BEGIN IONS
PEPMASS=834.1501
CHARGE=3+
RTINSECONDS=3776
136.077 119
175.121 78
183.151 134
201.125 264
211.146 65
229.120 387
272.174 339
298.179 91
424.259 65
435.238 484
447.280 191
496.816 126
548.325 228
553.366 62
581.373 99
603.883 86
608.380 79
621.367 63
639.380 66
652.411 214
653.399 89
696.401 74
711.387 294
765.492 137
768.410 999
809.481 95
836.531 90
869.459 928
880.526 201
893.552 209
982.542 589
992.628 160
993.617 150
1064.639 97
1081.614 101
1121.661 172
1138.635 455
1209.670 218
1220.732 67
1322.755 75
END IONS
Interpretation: VQAVEPISLGLALAGVLTGYIYPR
Conf.: secure, 99%
Modifications: none; Precursor error: +7.3 ppm; Explained intensity: 70%; Bonds covered: 12 of 23; Neutral mass: 2499.428 Da
Annotation: Y immonium = 136.077 | y1 = 175.121 | int. PI-CO = 183.151 | int. IS = 201.125 | int. PI = 211.146 | int. VE = 229.120 | y2 = 272.174 | int. PIS = 298.179 | y3 = 435.238 | y4 = 548.325 | int. PISLGL = 581.373 | y5 = 711.387 | y6 = 768.410 | y7 = 869.459 | y8 = 982.542 | y9 = 1081.614 | y10 = 1138.635 | y11 = 1209.670 | y12 = 1322.755

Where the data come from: The sample analysed here came from Homo sapiens. The peptide ions were fragmented by HCD.